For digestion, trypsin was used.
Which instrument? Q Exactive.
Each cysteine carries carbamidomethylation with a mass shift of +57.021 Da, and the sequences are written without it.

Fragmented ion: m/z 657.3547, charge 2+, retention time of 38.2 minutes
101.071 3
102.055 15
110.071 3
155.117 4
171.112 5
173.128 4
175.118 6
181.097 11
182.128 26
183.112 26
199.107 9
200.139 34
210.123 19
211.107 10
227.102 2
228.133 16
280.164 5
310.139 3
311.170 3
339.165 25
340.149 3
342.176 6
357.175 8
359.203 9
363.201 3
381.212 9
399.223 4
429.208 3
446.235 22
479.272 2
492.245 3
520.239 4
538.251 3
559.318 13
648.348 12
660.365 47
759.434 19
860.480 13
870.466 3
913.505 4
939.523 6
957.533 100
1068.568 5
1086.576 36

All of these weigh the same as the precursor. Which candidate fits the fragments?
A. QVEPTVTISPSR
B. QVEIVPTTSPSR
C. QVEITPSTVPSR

Choose A, QVEPTVTISPSR.

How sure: confident, 99%
Ion assignments: 101.071 = a1; 102.055 = E immonium; 171.112 = PT-28 internal; 175.118 = y1; 181.097 = PT-18 internal; 199.107 = PT internal; 200.139 = a2; 210.123 = b2-18; 211.107 = b2-17; 227.102 = EP internal; 228.133 = b2; 339.165 = b3-18; 340.149 = b3-17; 342.176 = y3-17; 357.175 = b3; 359.203 = y3; 399.223 = PTVT internal; 429.208 = y4-17; 446.235 = y4; 479.272 = y9^2; 538.251 = b5-17; 559.318 = y5; 648.348 = p-18^2; 660.365 = y6; 759.434 = y7; 860.480 = y8; 939.523 = y9-18; 957.533 = y9; 1068.568 = y10-18; 1086.576 = y10